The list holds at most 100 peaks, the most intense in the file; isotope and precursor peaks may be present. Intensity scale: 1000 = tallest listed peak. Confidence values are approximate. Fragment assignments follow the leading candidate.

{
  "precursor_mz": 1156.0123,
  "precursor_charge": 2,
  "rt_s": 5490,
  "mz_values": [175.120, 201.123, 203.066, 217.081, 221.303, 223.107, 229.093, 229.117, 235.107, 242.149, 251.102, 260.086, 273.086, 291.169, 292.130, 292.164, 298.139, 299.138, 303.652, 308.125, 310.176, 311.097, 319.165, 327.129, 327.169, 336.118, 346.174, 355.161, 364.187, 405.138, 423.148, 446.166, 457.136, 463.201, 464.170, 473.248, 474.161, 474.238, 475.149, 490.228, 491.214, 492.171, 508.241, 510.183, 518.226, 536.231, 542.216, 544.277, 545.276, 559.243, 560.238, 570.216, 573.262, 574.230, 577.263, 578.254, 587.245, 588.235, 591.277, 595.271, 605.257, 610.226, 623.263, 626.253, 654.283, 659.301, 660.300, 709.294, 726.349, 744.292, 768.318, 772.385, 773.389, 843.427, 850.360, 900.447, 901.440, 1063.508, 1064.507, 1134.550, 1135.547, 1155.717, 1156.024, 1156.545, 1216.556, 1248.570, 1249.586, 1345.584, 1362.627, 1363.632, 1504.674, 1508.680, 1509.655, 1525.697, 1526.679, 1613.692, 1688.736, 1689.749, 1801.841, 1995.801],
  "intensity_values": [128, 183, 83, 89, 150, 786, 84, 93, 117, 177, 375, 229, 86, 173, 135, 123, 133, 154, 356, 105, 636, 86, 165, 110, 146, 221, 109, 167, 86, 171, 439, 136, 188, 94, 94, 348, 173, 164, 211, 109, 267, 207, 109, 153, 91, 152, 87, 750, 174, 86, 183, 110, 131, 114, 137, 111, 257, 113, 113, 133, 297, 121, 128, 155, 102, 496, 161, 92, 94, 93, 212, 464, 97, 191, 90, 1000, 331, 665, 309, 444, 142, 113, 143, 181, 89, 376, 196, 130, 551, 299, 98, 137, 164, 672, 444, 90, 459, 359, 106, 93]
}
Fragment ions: 310.176 (y(2) +YK), 544.277 (y(4) +AY), 659.301 (y(5) +D), 772.385 (y(6) +L), 843.427 (y(7) +A), 900.447 (y(8) +G), 1063.508 (y(9) +Y), 1134.550 (y(10) +A), 1248.570 (y(11) +N), 1362.627 (y(12) +N), 1525.697 (y(13) +Y), 1688.736 (y(14) +Y), 1801.841 (y(15) +L), 251.102 (b(2) +SY), 308.125 (b(3) +G), 423.148 (b(4) +D), 510.183 (b(5) +S), 623.263 (b(6) +L), 292.164 (y(2)-H2O), 1345.584 (y(12)-NH3), 1508.680 (y(13)-NH3), 405.138 (b(4)-H2O), 492.171 (b(5)-H2O), 605.257 (b(6)-H2O), 768.318 (b(7)-H2O), 223.107 (a(2)), 595.271 (a(6)), 201.123 (int(SL)), 203.066 (int(DS)), 229.093 (int(NN)), 229.117 (int(LD)), 235.107 (int(AY)), 242.149 (int(GAL)), 260.086 (int(GDS)), 292.130 (int(AYG)), 336.118 (int(YGD)), 346.174 (int(SLY-H2O)), 364.187 (int(SLY)), 545.276 (y(4) 13C), 660.300 (y(5) 13C), 773.389 (y(6) 13C), 1064.507 (y(9) 13C), 1135.547 (y(10) 13C), 1363.632 (y(12) 13C), 1689.749 (y(14) 13C)
Assignment: SYGDSLYYNNAYGALDAYYK (0.99)
Modified residues: none | Molecular formula: C107H143N23O35 | Cleavages seen: 16 of 19 | Source protein: RNA-binding protein 4 (RBM4, Q9BWF3) | Taxon: Homo sapiens | Observed mass: 2310.010 Da | Stretches of unproven order: S1-Y2, A17-Y18, Y19-K20

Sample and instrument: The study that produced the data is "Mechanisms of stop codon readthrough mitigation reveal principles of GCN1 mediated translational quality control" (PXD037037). The study's record names Caenorhabditis elegans and Homo sapiens. Digest: trypsin. Instrument used: Q Exactive HF. Fragmentation used: HCD.